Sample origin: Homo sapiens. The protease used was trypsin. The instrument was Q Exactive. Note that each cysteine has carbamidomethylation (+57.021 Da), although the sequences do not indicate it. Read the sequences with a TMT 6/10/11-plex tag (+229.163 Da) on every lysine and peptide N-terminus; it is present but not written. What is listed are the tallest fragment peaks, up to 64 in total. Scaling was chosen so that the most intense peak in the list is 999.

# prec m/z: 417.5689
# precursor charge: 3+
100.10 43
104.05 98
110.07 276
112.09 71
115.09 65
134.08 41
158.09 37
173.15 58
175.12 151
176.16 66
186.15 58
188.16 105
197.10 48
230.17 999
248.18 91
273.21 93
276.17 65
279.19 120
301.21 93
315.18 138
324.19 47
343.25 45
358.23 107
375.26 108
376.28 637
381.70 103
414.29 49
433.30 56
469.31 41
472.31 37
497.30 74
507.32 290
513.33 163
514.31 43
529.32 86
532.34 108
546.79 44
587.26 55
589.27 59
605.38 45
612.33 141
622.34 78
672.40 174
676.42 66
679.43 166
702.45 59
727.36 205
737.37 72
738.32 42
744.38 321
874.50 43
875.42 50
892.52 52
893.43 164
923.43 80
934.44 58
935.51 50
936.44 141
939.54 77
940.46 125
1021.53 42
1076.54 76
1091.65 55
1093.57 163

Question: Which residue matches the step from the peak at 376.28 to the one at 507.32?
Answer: Between the peaks lies a gap of 131.04, matching methionine (M), for which the residue mass is 131.04.

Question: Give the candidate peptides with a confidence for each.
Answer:
- AGRDDMK	99%

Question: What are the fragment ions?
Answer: [(230.17, "tag ion"), (376.28, "y1"), (744.38, "b5"), (507.32, "y2"), (727.36, "b5-NH3"), (612.33, "b4-NH3"), (315.18, "b4++"), (358.23, "b2"), (104.05, "Imm-M"), (273.21, "a1"), (301.21, "b1"), (622.34, "y3"), (497.30, "b3-NH3"), (737.37, "y4"), (112.09, "Imm-R-NH3"), (875.42, "b6")]

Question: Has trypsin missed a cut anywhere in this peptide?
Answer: 1, after R3.